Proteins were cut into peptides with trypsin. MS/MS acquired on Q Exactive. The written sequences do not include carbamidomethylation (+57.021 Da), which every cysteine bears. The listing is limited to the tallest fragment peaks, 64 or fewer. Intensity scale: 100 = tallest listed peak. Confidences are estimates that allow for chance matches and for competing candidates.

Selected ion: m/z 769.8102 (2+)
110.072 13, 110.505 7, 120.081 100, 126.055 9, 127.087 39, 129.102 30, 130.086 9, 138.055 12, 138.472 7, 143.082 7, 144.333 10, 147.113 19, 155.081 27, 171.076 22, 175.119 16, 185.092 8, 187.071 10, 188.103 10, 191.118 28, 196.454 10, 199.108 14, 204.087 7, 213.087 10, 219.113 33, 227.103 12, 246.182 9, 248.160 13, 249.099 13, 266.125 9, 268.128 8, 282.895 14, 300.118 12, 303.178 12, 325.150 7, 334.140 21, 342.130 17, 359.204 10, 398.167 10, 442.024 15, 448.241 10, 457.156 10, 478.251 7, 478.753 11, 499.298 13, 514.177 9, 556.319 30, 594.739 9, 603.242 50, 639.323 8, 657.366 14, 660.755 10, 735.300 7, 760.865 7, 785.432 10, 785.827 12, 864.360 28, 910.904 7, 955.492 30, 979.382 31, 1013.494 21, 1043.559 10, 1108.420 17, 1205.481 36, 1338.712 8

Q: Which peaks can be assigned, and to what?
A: 120.081 F immonium, 129.102 y1-H2O, 130.086 y1-NH3, 147.113 y1, 191.118 a2, 219.113 b2, 248.160 y2, 334.140 b3, 342.130 int(DPE), 448.241 y4, 457.156 int(DPED), 514.177 int(PEDGD), 603.242 y11++, 660.755 y12++, 864.360 y8, 979.382 y9, 1108.420 y10, 1205.481 y11

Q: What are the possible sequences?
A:
1. FADPEDGDEDEATK (confident)

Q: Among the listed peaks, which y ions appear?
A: y1, y2, y4, y8, y9, y10, y11 and y12.

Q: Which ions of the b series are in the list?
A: b2 and b3.